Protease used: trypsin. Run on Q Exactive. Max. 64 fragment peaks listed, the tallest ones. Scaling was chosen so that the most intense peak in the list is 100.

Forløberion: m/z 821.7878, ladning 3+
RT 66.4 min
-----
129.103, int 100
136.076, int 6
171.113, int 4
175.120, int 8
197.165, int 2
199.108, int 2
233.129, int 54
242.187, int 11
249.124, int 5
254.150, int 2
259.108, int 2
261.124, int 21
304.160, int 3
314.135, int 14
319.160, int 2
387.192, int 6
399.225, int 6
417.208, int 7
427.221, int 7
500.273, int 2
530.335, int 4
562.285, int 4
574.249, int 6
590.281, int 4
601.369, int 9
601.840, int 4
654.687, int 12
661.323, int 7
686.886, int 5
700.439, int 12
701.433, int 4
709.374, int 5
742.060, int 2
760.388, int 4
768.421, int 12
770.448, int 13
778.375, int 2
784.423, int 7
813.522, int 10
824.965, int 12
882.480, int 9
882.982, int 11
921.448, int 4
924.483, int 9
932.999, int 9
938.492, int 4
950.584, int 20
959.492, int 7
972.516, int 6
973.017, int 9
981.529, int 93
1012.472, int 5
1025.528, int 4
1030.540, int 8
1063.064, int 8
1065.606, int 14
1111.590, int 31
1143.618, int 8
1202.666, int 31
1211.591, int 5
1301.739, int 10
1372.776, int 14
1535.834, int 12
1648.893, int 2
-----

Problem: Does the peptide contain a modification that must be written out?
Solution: No, none to report.

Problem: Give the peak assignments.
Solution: 136.08 -> immonium Y; 171.11 -> internal AV; 175.12 -> y1; 199.11 -> internal PT; 233.13 -> internal PY-CO; 242.19 -> b2; 261.12 -> internal PY; 304.16 -> y2; 314.14 -> internal PTD; 427.22 -> internal PTDI; 530.34 -> y4; 574.25 -> internal PYPTD; 590.28 -> internal PTDIY; 601.37 -> y5; 601.84 -> y10(2+); 661.32 -> internal PTDIYA; 686.89 -> y12(2+); 700.44 -> y6; 768.42 -> y13(2+); 813.52 -> y7; 824.97 -> y14(2+); 882.48 -> y15(2+); 882.98 -> y15(2+)+i; 924.48 -> y16-NH3(2+); 933.00 -> y16(2+); 950.58 -> y8; 972.52 -> y17-H2O(2+); 973.02 -> y17-NH3(2+); 981.53 -> y17(2+); 1063.06 -> y18(2+); 1065.61 -> y9; 1111.59 -> y19(2+); 1202.67 -> y10; 1301.74 -> y11; 1372.78 -> y12; 1535.83 -> y13

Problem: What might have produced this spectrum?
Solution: LKPYPTDIYAVHDHLVALIER (prob. 0.99)

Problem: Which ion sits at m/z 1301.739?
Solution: The annotation at m/z 1301.739 is y11, which stands for the last 11 residues (VHDHLVALIER), charge 1+.

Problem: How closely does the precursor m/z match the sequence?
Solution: Taking 821.7847 as the calculated m/z, the error equals +3.8 ppm.

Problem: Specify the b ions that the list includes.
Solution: b2.